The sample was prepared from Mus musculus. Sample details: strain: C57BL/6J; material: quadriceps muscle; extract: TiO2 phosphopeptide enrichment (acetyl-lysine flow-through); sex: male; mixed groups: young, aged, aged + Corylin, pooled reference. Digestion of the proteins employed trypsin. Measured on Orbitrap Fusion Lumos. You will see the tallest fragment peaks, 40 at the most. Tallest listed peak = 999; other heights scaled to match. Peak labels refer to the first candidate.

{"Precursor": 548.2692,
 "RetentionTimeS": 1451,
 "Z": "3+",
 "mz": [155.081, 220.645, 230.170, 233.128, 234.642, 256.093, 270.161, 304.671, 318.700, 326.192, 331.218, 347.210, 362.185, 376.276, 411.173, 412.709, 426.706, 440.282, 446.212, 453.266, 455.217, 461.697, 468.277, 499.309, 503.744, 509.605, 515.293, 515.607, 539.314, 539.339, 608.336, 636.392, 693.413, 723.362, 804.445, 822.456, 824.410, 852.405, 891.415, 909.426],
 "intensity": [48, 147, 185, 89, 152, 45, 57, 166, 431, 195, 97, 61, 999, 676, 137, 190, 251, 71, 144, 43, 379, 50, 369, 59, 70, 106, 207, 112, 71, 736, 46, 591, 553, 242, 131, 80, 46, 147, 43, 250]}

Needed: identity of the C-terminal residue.
That is lysine (K).

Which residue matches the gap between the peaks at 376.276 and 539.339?
A difference of 163.063 is observed; it matches tyrosine (Y), residue mass 163.063.

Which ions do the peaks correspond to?
376.276  y1 +K(tmt)
539.339  y2 +Y
636.392  y3 +P
318.700  y3++
693.413  y4 +G
347.210  y4++
822.456  y5 +E
331.218  b1 +(tmt)-T
468.277  b2 +H
234.642  b2++
539.314  b3 +A
270.161  b3++
411.173  b5++ +S(ph)D
804.445  y5-H2O
608.336  b4-H3PO4
304.671  b4-H3PO4++
723.362  b5-H3PO4
362.185  b5-H3PO4++
852.405  b6-H3PO4
426.706  b6-H3PO4++
909.426  b7-H3PO4
455.217  b7-H3PO4++
503.744  b8-H3PO4++
440.282  a2
515.607  precursor-H3PO4+++
155.081  int GP
230.170  cleaved tag

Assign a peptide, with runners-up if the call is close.
#1 (tmt)-THAS(ph)DEGPYK(tmt) (prob. 0.99)